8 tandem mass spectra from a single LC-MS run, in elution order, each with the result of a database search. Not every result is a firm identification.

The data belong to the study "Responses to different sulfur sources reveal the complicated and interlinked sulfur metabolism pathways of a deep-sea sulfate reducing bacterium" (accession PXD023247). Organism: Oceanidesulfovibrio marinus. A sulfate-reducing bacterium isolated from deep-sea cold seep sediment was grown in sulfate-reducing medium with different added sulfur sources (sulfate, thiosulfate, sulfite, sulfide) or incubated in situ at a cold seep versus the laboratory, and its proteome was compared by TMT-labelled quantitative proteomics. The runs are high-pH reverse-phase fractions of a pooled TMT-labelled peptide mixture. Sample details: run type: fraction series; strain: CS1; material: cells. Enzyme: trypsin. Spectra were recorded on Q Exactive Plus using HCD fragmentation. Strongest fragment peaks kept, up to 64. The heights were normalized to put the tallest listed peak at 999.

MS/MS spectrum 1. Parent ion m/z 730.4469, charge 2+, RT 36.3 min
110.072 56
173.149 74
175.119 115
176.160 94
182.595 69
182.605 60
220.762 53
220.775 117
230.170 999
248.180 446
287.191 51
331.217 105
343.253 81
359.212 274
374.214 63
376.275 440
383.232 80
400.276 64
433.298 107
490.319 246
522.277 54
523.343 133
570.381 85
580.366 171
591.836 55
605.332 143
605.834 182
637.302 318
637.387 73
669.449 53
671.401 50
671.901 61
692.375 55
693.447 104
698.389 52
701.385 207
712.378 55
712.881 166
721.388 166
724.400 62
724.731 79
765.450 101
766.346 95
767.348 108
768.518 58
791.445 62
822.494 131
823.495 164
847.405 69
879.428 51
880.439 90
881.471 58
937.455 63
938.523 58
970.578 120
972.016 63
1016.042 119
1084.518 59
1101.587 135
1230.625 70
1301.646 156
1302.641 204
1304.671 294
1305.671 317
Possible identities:
1. (+229.16)-GIGLVVSN(+0.98)GGK(+229.16): 98%
Mass error: -1.3 ppm; Protein: Iron-containing alcohol dehydrogenase (DQK91_21595, A0A6P1Z9T4)
Peak identities:
110.072 56 ?
173.149 74 ?
175.119 115 ?
176.160 94 ?
182.595 69 ?
182.605 60 ?
220.762 53 ?
220.775 117 ?
230.170 999 cleaved tag
248.180 446 ?
287.191 51 b1
331.217 105 ?
343.253 81 ?
359.212 274 ?
374.214 63 ?
376.275 440 y1
383.232 80 ?
400.276 64 b2
433.298 107 y2
490.319 246 y3
522.277 54 ?
523.343 133 ?
570.381 85 b4
580.366 171 ?
591.836 55 ?
605.332 143 ?
605.834 182 ?
637.302 318 ?
637.387 73 ?
669.449 53 b5
671.401 50 ?
671.901 61 ?
692.375 55 y5
693.447 104 ?
698.389 52 ?
701.385 207 ?
712.378 55 ?
712.881 166 ?
721.388 166 ?
724.400 62 ?
724.731 79 ?
765.450 101 ?
766.346 95 ?
767.348 108 ?
768.518 58 b6
791.445 62 y6
822.494 131 ?
823.495 164 ?
847.405 69 ?
879.428 51 ?
880.439 90 ?
881.471 58 ?
937.455 63 ?
938.523 58 ?
970.578 120 b8
972.016 63 ?
1016.042 119 ?
1084.518 59 ?
1101.587 135 ?
1230.625 70 ?
1301.646 156 ?
1302.641 204 ?
1304.671 294 ?
1305.671 317 ?

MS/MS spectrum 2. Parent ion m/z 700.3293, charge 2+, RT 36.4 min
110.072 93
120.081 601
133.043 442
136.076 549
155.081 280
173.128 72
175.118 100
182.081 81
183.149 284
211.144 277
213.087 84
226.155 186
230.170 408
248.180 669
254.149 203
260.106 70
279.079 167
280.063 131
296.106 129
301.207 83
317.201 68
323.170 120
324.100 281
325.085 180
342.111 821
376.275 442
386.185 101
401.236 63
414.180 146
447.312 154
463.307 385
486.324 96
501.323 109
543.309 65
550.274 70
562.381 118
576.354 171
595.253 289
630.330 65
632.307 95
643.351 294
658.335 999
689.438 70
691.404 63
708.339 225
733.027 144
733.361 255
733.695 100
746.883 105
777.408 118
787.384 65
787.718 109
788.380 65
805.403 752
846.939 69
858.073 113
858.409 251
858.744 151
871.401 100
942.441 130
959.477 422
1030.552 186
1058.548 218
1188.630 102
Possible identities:
1. (+229.16)-ANQDFPGVC(+57.02)Y: 99%
Mass error: -0.0 ppm; Protein: DNA-binding protein (DQK91_02455, A0A6P1ZLI1); Cleavage: one end was not made by the enzyme
Peak identities:
110.072 93 ?
120.081 601 Imm-F
133.043 442 Imm-C(cam)
136.076 549 Imm-Y
155.081 280 ?
173.128 72 ?
175.118 100 ?
182.081 81 y1
183.149 284 ?
211.144 277 ?
213.087 84 ?
226.155 186 ?
230.170 408 cleaved tag
248.180 669 ?
254.149 203 int(PGV)
260.106 70 ?
279.079 167 ?
280.063 131 ?
296.106 129 ?
301.207 83 b1
317.201 68 ?
323.170 120 ?
324.100 281 y2-18
325.085 180 ?
342.111 821 y2
376.275 442 ?
386.185 101 ?
401.236 63 ?
414.180 146 int(PGVC(+57.02))
447.312 154 ?
463.307 385 ?
486.324 96 ?
501.323 109 ?
543.309 65 b3
550.274 70 ?
562.381 118 ?
576.354 171 ?
595.253 289 y5
630.330 65 ?
632.307 95 ?
643.351 294 ?
658.335 999 b4
689.438 70 ?
691.404 63 ?
708.339 225 ?
733.027 144 ?
733.361 255 ?
733.695 100 ?
746.883 105 ?
777.408 118 a5
787.384 65 ?
787.718 109 ?
788.380 65 b5-17
805.403 752 b5
846.939 69 ?
858.073 113 ?
858.409 251 ?
858.744 151 ?
871.401 100 ?
942.441 130 ?
959.477 422 b7
1030.552 186 a8
1058.548 218 b8
1188.630 102 ?

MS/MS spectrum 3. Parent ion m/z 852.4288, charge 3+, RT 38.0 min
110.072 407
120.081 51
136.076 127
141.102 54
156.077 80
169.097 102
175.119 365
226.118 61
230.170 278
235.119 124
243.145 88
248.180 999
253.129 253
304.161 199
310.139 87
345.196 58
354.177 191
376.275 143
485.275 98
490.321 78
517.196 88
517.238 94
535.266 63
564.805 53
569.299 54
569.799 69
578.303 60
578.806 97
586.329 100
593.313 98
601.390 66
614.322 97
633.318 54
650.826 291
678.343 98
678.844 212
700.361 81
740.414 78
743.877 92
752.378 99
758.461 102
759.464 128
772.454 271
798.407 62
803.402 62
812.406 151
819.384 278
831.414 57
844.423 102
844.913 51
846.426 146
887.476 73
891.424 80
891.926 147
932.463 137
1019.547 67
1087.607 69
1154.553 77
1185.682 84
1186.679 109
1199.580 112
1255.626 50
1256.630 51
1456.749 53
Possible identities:
1. (+229.16)-LFPEN(+0.98)TSHAEFYDPNNAK(+229.16) selected as M+2: 50%
2. something unlisted: 50%
Peak identities:
110.072 407 Imm-H
120.081 51 Imm-F
136.076 127 Imm-Y
141.102 54 ?
156.077 80 ?
169.097 102 ?
175.119 365 ?
226.118 61 ?
230.170 278 ?
235.119 124 ?
243.145 88 ?
248.180 999 ?
253.129 253 ?
304.161 199 ?
310.139 87 ?
345.196 58 ?
354.177 191 ?
376.275 143 y1
485.275 98 ?
490.321 78 b2
517.196 88 ?
517.238 94 ?
535.266 63 ?
564.805 53 ?
569.299 54 ?
569.799 69 b8-18(2+)
578.303 60 ?
578.806 97 b8(2+)
586.329 100 ?
593.313 98 ?
601.390 66 ?
614.322 97 b9(2+)
633.318 54 ?
650.826 291 ?
678.343 98 ?
678.844 212 b10(2+)
700.361 81 ?
740.414 78 ?
743.877 92 b11-17(2+)
752.378 99 b11(2+)
758.461 102 ?
759.464 128 ?
772.454 271 y5
798.407 62 ?
803.402 62 ?
812.406 151 ?
819.384 278 ?
831.414 57 ?
844.423 102 ?
844.913 51 ?
846.426 146 ?
887.476 73 y6
891.424 80 b13(2+)
891.926 147 b13(2+) 13C
932.463 137 ?
1019.547 67 b7
1087.607 69 ?
1154.553 77 ?
1185.682 84 ?
1186.679 109 ?
1199.580 112 ?
1255.626 50 ?
1256.630 51 ?
1456.749 53 ?

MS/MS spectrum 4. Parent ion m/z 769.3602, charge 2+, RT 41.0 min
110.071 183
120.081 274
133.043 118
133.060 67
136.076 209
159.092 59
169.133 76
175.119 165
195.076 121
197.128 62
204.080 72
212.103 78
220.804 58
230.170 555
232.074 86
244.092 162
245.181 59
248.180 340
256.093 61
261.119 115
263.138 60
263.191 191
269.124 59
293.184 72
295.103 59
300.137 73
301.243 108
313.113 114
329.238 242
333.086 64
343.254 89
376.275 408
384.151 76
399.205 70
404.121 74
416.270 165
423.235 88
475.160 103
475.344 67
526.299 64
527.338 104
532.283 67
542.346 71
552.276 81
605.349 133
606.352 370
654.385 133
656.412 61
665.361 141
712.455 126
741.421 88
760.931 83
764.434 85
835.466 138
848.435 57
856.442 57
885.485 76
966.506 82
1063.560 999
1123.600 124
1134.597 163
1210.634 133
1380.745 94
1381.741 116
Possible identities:
1. AGDC(+57.02)APMAVIEFTR: 99%
Mass error: -0.4 ppm; Protein: Large ribosomal subunit protein bL17 (rplQ, A0ABX6NBQ7)
Peak identities:
110.071 183 ?
120.081 274 Imm-F
133.043 118 Imm-C(cam)
133.060 67 ?
136.076 209 ?
159.092 59 ?
169.133 76 ?
175.119 165 y1
195.076 121 ?
197.128 62 ?
204.080 72 ?
212.103 78 ?
220.804 58 ?
230.170 555 ?
232.074 86 ?
244.092 162 b3
245.181 59 ?
248.180 340 ?
256.093 61 ?
261.119 115 ?
263.138 60 ?
263.191 191 ?
269.124 59 ?
293.184 72 ?
295.103 59 ?
300.137 73 int(APM)
301.243 108 ?
313.113 114 ?
329.238 242 ?
333.086 64 int(GDC(+57.02))
343.254 89 ?
376.275 408 ?
384.151 76 ?
399.205 70 int(PMAV)
404.121 74 b4
416.270 165 ?
423.235 88 y3
475.160 103 b5
475.344 67 ?
526.299 64 ?
527.338 104 ?
532.283 67 y9(2+)
542.346 71 ?
552.276 81 y4
605.349 133 ?
606.352 370 ?
654.385 133 ?
656.412 61 ?
665.361 141 y5
712.455 126 ?
741.421 88 ?
760.931 83 ?
764.434 85 y6
835.466 138 y7
848.435 57 ?
856.442 57 ?
885.485 76 ?
966.506 82 y8
1063.560 999 y9
1123.600 124 ?
1134.597 163 y10
1210.634 133 ?
1380.745 94 ?
1381.741 116 ?

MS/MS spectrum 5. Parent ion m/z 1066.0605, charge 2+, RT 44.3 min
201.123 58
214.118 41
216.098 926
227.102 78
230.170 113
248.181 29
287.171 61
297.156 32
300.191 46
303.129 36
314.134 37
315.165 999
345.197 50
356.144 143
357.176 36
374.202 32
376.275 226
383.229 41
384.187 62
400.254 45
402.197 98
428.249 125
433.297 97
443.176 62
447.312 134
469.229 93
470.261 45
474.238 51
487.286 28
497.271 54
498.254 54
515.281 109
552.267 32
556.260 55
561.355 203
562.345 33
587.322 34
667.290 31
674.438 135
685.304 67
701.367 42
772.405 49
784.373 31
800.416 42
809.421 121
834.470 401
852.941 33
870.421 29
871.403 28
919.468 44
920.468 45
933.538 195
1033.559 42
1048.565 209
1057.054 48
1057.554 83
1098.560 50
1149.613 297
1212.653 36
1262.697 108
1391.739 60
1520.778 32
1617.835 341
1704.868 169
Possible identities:
1. (+229.16)-DEINAFLGSGTAYEGK(+229.16) selected as M+1: 90%
Protein: Polymer-forming cytoskeletal protein (DQK91_04625, A0A6P1ZJQ1)
Peak identities:
201.123 58 ?
214.118 41 ?
216.098 926 ?
227.102 78 ?
230.170 113 cleaved tag
248.181 29 ?
287.171 61 ?
297.156 32 ?
300.191 46 ?
303.129 36 ?
314.134 37 ?
315.165 999 ?
345.197 50 b1
356.144 143 ?
357.176 36 ?
374.202 32 ?
376.275 226 y1
383.229 41 ?
384.187 62 ?
400.254 45 ?
402.197 98 ?
428.249 125 ?
433.297 97 y2
443.176 62 ?
447.312 134 ?
469.229 93 ?
470.261 45 ?
474.238 51 b2
487.286 28 ?
497.271 54 ?
498.254 54 ?
515.281 109 ?
552.267 32 ?
556.260 55 ?
561.355 203 ?
562.345 33 ?
587.322 34 b3
667.290 31 ?
674.438 135 ?
685.304 67 ?
701.367 42 b4
772.405 49 b5
784.373 31 ?
800.416 42 ?
809.421 121 ?
834.470 401 ?
852.941 33 ?
870.421 29 ?
871.403 28 ?
919.468 44 b6
920.468 45 b6 13C
933.538 195 ?
1033.559 42 ?
1048.565 209 ?
1057.054 48 p-17(2+)
1057.554 83 p-17(2+) 13C
1098.560 50 y9
1149.613 297 ?
1212.653 36 ?
1262.697 108 ?
1391.739 60 ?
1520.778 32 ?
1617.835 341 ?
1704.868 169 ?

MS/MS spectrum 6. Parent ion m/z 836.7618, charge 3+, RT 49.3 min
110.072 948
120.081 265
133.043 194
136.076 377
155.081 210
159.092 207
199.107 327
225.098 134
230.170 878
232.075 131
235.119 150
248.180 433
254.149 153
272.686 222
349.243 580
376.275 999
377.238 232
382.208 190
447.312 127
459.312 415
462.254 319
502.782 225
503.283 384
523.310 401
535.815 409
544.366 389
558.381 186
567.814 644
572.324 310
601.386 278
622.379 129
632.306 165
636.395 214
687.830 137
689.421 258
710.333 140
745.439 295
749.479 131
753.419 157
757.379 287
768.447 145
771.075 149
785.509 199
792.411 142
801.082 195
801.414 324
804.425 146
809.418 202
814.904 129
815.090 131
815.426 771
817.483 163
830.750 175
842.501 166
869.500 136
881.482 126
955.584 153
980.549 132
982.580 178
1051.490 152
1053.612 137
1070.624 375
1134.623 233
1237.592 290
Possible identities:
1. (+229.16)-FW(+31.99)DVALEDHPGVQMVM(+15.99)K(+229.16): 85%
2. something unlisted: 15%
Mass error: +1.6 ppm; Protein: sulfate adenylyltransferase (sat, A0A6P1ZKR7)
Peak identities:
110.072 948 Imm-H
120.081 265 Imm-F
133.043 194 ?
136.076 377 ?
155.081 210 ?
159.092 207 Imm-W
199.107 327 ?
225.098 134 ?
230.170 878 cleaved tag
232.075 131 ?
235.119 150 ?
248.180 433 ?
254.149 153 int(PGV)
272.686 222 ?
349.243 580 a1
376.275 999 y1
377.238 232 b1
382.208 190 int(PGVQ)
447.312 127 ?
459.312 415 y2-64
462.254 319 ?
502.782 225 ?
503.283 384 ?
523.310 401 y2
535.815 409 y8-64(2+)
544.366 389 ?
558.381 186 y3-64
567.814 644 y8(2+)
572.324 310 ?
601.386 278 ?
622.379 129 y3
632.306 165 ?
636.395 214 ?
687.830 137 b9(2+)
689.421 258 y4-64
710.333 140 b3
745.439 295 ?
749.479 131 ?
753.419 157 y4
757.379 287 ?
768.447 145 ?
771.075 149 ?
785.509 199 ?
792.411 142 ?
801.082 195 ?
801.414 324 ?
804.425 146 ?
809.418 202 ?
814.904 129 ?
815.090 131 ?
815.426 771 p-64(3+)
817.483 163 y5-64
830.750 175 p-18(3+)
842.501 166 ?
869.500 136 ?
881.482 126 y5
955.584 153 ?
980.549 132 y6
982.580 178 ?
1051.490 152 ?
1053.612 137 ?
1070.624 375 y8-64
1134.623 233 y8
1237.592 290 b8

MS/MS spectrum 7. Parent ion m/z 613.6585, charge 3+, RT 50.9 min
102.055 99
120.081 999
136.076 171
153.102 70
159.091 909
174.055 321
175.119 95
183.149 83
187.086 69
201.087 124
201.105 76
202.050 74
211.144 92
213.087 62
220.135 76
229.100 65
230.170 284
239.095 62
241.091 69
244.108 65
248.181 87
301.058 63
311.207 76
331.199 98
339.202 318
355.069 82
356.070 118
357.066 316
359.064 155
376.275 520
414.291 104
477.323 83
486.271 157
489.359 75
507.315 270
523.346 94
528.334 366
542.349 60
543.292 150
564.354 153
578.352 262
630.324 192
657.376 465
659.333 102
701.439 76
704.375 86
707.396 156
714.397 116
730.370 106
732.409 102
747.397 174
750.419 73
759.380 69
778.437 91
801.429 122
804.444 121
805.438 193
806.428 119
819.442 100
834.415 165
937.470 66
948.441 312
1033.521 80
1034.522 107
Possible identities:
1. (+229.16)-AIQDFPMTGLEVMR selected as M+2: 70%
2. something unlisted: 30%
Peak identities:
102.055 99 Imm-E
120.081 999 Imm-F
136.076 171 ?
153.102 70 ?
159.091 909 ?
174.055 321 ?
175.119 95 y1
183.149 83 ?
187.086 69 ?
201.087 124 ?
201.105 76 ?
202.050 74 ?
211.144 92 ?
213.087 62 ?
220.135 76 ?
229.100 65 ?
230.170 284 cleaved tag
239.095 62 ?
241.091 69 ?
244.108 65 ?
248.181 87 ?
301.058 63 ?
311.207 76 ?
331.199 98 ?
339.202 318 ?
355.069 82 ?
356.070 118 ?
357.066 316 ?
359.064 155 ?
376.275 520 ?
414.291 104 b2
477.323 83 ?
486.271 157 ?
489.359 75 ?
507.315 270 ?
523.346 94 ?
528.334 366 ?
542.349 60 b3
543.292 150 ?
564.354 153 ?
578.352 262 ?
630.324 192 y5-17
657.376 465 b4
659.333 102 ?
701.439 76 ?
704.375 86 y6
707.396 156 ?
714.397 116 ?
730.370 106 ?
732.409 102 ?
747.397 174 ?
750.419 73 ?
759.380 69 ?
778.437 91 ?
801.429 122 ?
804.444 121 b5
805.438 193 ?
806.428 119 ?
819.442 100 ?
834.415 165 ?
937.470 66 ?
948.441 312 ?
1033.521 80 y9
1034.522 107 y9 13C

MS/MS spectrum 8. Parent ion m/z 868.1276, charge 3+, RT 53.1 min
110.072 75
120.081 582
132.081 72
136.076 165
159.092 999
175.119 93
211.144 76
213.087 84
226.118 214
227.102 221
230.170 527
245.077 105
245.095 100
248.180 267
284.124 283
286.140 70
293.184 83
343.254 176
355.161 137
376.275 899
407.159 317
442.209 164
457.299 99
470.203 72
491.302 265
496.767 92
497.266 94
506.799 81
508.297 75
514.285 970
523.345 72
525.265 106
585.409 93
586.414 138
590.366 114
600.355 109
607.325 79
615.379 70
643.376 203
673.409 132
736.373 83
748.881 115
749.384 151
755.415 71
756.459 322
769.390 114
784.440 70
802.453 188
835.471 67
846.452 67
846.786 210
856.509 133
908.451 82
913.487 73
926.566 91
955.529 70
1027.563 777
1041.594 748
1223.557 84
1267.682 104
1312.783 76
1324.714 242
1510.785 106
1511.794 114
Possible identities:
1. (+229.16)-LNWILGDPEGWPQEM(+15.99)VDK(+229.16) selected as M+1: 85%
2. something unlisted: 15%
Peak identities:
110.072 75 ?
120.081 582 ?
132.081 72 ?
136.076 165 ?
159.092 999 Imm-W
175.119 93 ?
211.144 76 ?
213.087 84 ?
226.118 214 ?
227.102 221 ?
230.170 527 cleaved tag
245.077 105 ?
245.095 100 ?
248.180 267 ?
284.124 283 int(PEG)
286.140 70 int(LGD)
293.184 83 ?
343.254 176 b1
355.161 137 int(PQE)
376.275 899 y1
407.159 317 ?
442.209 164 ?
457.299 99 b2
470.203 72 int(PEGW)
491.302 265 y2
496.767 92 ?
497.266 94 ?
506.799 81 ?
508.297 75 ?
514.285 970 ?
523.345 72 ?
525.265 106 ?
585.409 93 ?
586.414 138 ?
590.366 114 y3
600.355 109 ?
607.325 79 ?
615.379 70 a3
643.376 203 b3
673.409 132 y4-64
736.373 83 ?
748.881 115 ?
749.384 151 ?
755.415 71 ?
756.459 322 b4
769.390 114 ?
784.440 70 ?
802.453 188 y5-64
835.471 67 ?
846.452 67 p-64(3+)
846.786 210 p-64(3+) 13C
856.509 133 ?
908.451 82 ?
913.487 73 ?
926.566 91 b6
955.529 70 ?
1027.563 777 y7-64
1041.594 748 b7
1223.557 84 ?
1267.682 104 b9
1312.783 76 ?
1324.714 242 b10
1510.785 106 b11
1511.794 114 b11 13C